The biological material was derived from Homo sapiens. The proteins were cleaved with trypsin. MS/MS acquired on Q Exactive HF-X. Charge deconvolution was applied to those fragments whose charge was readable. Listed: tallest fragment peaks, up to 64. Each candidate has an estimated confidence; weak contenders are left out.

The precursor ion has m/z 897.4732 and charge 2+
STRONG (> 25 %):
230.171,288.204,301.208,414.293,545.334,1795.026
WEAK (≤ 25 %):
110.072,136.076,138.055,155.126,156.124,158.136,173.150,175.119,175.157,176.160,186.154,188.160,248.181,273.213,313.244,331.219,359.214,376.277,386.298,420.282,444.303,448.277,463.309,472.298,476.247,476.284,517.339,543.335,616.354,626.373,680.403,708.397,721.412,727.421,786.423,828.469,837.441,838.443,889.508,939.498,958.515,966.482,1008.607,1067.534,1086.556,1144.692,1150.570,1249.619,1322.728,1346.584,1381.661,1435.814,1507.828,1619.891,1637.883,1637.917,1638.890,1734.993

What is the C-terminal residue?
Lysine, written K.

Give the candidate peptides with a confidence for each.
(tmt)-AIMYEETTYSK(tmt) (prob. 99%)

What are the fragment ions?
mz,ion
230.17,cleaved tag
301.21,b1
414.29,b2
545.33,b3
273.21,a1
376.28,y1
463.31,y2
386.30,a2
708.40,b4
626.37,y3
966.48,b6
727.42,y4
1249.62,y8
828.47,y5
1067.53,b7
1086.56,y7
136.08,imm Y
837.44,b5
680.40,a4
1150.57,b8-18
517.34,a3
939.50,y6-18

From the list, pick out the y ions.
y1, y2, y3, y4, y5, y7 and y8.

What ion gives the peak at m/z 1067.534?
The peak at m/z 1067.534 belongs to b7, i.e. the first 7 residues (AIMYEET), charge 1+.

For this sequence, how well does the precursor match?
Theoretical m/z 897.4734; mass error -0.2 ppm.

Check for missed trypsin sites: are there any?
No, none.